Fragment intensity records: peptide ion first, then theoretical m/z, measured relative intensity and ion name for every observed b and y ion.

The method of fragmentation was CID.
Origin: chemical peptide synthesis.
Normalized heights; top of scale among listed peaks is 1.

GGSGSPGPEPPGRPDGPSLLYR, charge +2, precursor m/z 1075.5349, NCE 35
(712.886,0.310) y13++
(726.305,0.040) b9
(748.435,0.020) y6
(805.457,1.000) y7
(825.934,0.020) y15++
(854.444,0.020) y16++
(902.971,0.030) y17++
(946.487,0.010) y18++
(1017.536,0.060) y9
(1018.513,0.070) y20++
(1133.533,0.030) b13
(1327.712,0.020) y12
(1345.613,0.770) b15
(1424.765,0.090) y13
(1975.951,0.010) b21

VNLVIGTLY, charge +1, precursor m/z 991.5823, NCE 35
(327.203,0.043) b3
(426.271,0.032) b4
(539.355,0.161) b5
(566.318,0.183) y5
(596.377,0.032) b6
(665.387,0.021) y6
(697.424,0.172) b7
(778.471,0.021) y7
(810.508,1.000) b8

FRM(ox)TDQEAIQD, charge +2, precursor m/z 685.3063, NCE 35
(262.103,0.190) y2
(375.187,0.040) y3
(446.225,0.030) y4
(451.212,0.010) b3
(498.216,0.140) b8++
(552.260,0.030) b4
(554.758,0.250) b9++
(575.267,0.040) y5
(611.772,0.010) y10++
(618.788,1.000) b10++
(667.287,0.410) b5
(703.326,0.050) y6
(795.345,0.050) b6
(924.388,0.110) b7
(995.425,0.310) b8
(1066.436,0.010) y9
(1108.509,0.830) b9